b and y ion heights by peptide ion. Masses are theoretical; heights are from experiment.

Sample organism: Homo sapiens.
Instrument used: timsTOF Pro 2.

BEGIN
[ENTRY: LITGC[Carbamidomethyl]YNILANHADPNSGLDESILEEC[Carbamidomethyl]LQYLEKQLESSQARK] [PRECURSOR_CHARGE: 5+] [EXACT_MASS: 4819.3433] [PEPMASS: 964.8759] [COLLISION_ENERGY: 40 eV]
    227.18|43 (b2)
    328.22|77 (b3)
    385.24|53 (b4)
    589.34|46 (y5)
    676.37|41 (y6)
    685.85|66 (b12^2)
    708.34|82 (b6)
    778.88|45 (b14^2)
    790.43|100 (y13^2)
    805.42|65 (y7)
    822.38|82 (b7)
    854.45|55 (y14^2)
    918.50|36 (y8)
    935.47|52 (b8)
    991.01|55 (y16^2)
    1046.56|62 (y9)
    1055.53|59 (y17^2)
    1120.05|56 (y18^2)
    1176.60|91 (y19^2)
    1178.55|74 (b22^2)
    1233.14|40 (y20^2)
    1233.63|47 (b11)
    1276.65|52 (y21^2)
    1632.81|32 (y28^2)
END

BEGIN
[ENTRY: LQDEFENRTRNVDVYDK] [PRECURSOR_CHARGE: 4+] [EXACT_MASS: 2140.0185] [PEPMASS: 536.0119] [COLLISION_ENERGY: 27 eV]
    555.28|84 (y9^2)
    567.26|29 (b9^2)
    633.29|100 (b5)
    633.33|90 (y10^2)
    639.30|88 (y5)
    690.35|90 (y11^2)
    852.41|39 (y7)
END

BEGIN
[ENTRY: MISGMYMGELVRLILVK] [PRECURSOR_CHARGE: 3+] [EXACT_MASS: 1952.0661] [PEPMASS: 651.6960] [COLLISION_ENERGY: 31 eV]
    245.13|50 (b2)
    472.35|49 (y4)
    520.23|69 (b5)
    635.90|80 (y11^2)
    717.43|89 (y12^2)
    741.37|49 (b13^2)
    741.53|59 (y6)
    782.95|72 (y13^2)
    811.46|56 (y14^2)
    840.60|29 (y7)
    854.98|100 (y15^2)
    911.52|57 (y16^2)
    953.69|35 (y8)
    1139.75|56 (y10)
    1270.79|29 (y11)
END

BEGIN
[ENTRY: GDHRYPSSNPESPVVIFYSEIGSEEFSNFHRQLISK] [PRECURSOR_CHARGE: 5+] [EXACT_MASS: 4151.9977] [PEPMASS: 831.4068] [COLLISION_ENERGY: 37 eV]
    234.14|20 (y2)
    450.70|22 (b8^2)
    466.22|19 (b4)
    507.72|16 (b9^2)
    514.80|18 (y8^2)
    620.77|24 (b11^2)
    629.28|17 (b5)
    664.29|17 (b12^2)
    688.88|24 (y11^2)
    712.81|17 (b13^2)
    753.40|24 (y12^2)
    762.35|33 (b14^2)
    811.88|100 (b15^2)
    813.36|14 (b7)
    817.92|16 (y13^2)
    861.43|23 (y14^2)
    868.42|31 (b16^2)
    881.53|19 (y7)
    889.94|30 (y15^2)
    900.40|15 (b8)
    941.96|22 (b17^2)
    946.49|25 (y16^2)
    1011.01|17 (y17^2)
    1014.44|20 (b9)
    1023.49|28 (b18^2)
    1028.60|9 (y8)
    1054.52|26 (y18^2)
    1067.01|37 (b19^2)
    1131.53|18 (b20^2)
    1136.06|50 (y19^2)
    1209.59|29 (y20^2)
    1229.67|23 (y10)
    1240.53|21 (b11)
    1266.13|23 (y21^2)
    1315.67|12 (y22^2)
    1327.57|8 (b12)
    1505.79|12 (y12)
END

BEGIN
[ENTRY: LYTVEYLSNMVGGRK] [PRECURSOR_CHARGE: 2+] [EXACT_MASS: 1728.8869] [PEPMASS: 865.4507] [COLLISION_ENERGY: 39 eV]
    277.15|91 (b2)
    360.24|100 (y3)
    378.20|80 (b3)
    417.26|56 (y4)
    477.27|83 (b4)
    516.33|98 (y5)
    606.31|38 (b5)
    647.37|90 (y6)
    761.41|57 (y7)
    769.38|76 (b6)
    848.44|70 (y8)
    882.46|80 (b7)
    961.52|61 (y9)
    1124.59|75 (y10)
    1253.63|9 (y11)
    1352.70|26 (y12)
END

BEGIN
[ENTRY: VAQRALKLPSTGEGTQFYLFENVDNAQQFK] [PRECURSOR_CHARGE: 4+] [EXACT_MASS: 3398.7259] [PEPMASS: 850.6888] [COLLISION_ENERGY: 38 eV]
    294.18|35 (y2)
    422.24|58 (y3)
    440.79|55 (b8^2)
    489.32|33 (b9^2)
    526.31|35 (b5)
    532.26|64 (y9^2)
    550.30|35 (y4)
    621.34|29 (y5)
    639.39|29 (b6)
    676.39|49 (b13^2)
    704.90|28 (b14^2)
    735.38|41 (y6)
    755.42|21 (b15^2)
    767.49|27 (b7)
    819.45|48 (b16^2)
    850.41|40 (y7)
    880.57|38 (b8)
    892.99|100 (b17^2)
    949.47|45 (y8)
    974.52|83 (b18^2)
    1031.06|66 (b19^2)
    1063.52|24 (y9)
    1104.59|43 (b20^2)
    1169.12|57 (b21^2)
    1192.56|24 (y10)
    1226.14|4 (b22^2)
    1339.63|34 (y11)
    1425.72|25 (b26^2)
END

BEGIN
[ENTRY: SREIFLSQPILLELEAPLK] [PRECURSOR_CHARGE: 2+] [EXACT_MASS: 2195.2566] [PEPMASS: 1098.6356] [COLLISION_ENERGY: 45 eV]
    357.25|100 (y3)
    428.29|46 (y4)
    557.33|44 (y5)
    633.34|57 (b5)
    670.41|61 (y6)
    746.42|53 (b6)
    799.46|56 (y7)
    961.51|62 (b8)
    1025.62|50 (y9)
    1235.76|41 (y11)
    1284.73|29 (b11)
END

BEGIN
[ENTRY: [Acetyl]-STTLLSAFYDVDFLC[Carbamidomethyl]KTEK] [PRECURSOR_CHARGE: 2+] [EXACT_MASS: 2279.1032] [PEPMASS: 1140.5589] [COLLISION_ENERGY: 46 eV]
    377.20|29 (y3)
    558.31|41 (b5)
    645.35|21 (b6)
    925.48|21 (y7)
    1026.51|90 (b9)
    1141.54|100 (b10)
    1564.74|21 (y12)
END

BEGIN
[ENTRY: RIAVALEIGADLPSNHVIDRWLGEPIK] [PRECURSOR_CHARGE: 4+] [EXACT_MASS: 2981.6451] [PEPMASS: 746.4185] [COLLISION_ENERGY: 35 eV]
    260.20|27 (y2)
    312.71|32 (b6^2)
    341.23|17 (b3)
    357.25|34 (y3)
    377.23|30 (b7^2)
    433.78|36 (b8^2)
    440.30|37 (b4)
    462.29|35 (b9^2)
    499.79|9 (y8^2)
    511.34|23 (b5)
    543.31|7 (y5)
    555.32|34 (b11^2)
    557.31|22 (y9^2)
    611.86|28 (b12^2)
    624.42|58 (b6)
    656.40|2 (y6)
    731.91|34 (y12^2)
    753.46|100 (b7)
    832.45|21 (y14^2)
    866.55|24 (b8)
    880.98|40 (y15^2)
    923.57|13 (b9)
    937.52|23 (y16^2)
    993.04|30 (b19^2)
    994.60|10 (b10)
    995.03|60 (y17^2)
    1030.55|23 (y18^2)
    1059.06|51 (y19^2)
    1109.63|21 (b11)
    1115.60|12 (y20^2)
    1180.12|20 (y21^2)
    1222.72|7 (b12)
    1462.82|21 (y12)
END